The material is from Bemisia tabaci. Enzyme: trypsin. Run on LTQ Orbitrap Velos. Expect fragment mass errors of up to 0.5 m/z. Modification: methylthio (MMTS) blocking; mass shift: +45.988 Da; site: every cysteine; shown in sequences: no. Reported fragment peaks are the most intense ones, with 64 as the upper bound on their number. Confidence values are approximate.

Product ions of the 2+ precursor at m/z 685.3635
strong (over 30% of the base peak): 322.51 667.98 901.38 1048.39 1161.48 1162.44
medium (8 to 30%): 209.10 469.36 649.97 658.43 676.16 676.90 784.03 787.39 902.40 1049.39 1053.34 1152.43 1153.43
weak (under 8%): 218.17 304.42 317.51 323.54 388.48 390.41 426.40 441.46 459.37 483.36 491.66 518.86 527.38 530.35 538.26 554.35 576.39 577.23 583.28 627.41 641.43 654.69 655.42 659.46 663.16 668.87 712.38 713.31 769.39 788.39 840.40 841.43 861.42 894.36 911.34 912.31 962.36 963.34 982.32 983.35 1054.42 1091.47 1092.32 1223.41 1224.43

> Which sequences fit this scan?
AHLFNEQAAAVAK
Est. probability: 99%

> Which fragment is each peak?
y11 = 1161.48, y10 = 1048.39, y11 M+1 = 1162.44, y9 = 901.38, y12(2+) = 649.97, y10 M+1 = 1049.39, b2 = 209.10, parent-18(2+) = 676.16, b11 = 1152.43, b10 = 1053.34, y7 = 658.43, y9 M+1 = 902.40, y8 = 787.39, b4 = 469.36, b11 M+1 = 1153.43, y6 = 530.35, b5 = 583.28, b9 = 982.32, b6 = 712.38, y5 = 459.37, b8 = 911.34, b10 M+1 = 1054.42, y7 M+1 = 659.46, b7 = 840.40, y2 = 218.17, b9 M+1 = 983.35, y8 M+1 = 788.39, b8-17 = 894.36, b6 M+1 = 713.31, b8 M+1 = 912.31, b7 M+1 = 841.43, y8-18 = 769.39

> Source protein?
Cuticle protein 6 (BEMITA_LOCUS13566, A0A9P0AN23), residues 129 to 141.

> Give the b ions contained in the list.
b2, b4, b5, b6, b7, b8, b9, b10 and b11.

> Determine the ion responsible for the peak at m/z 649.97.
The peak at m/z 649.97 is the ion y12(2+), which here means the last 12 residues (HLFNEQAAAVAK), charge 2+.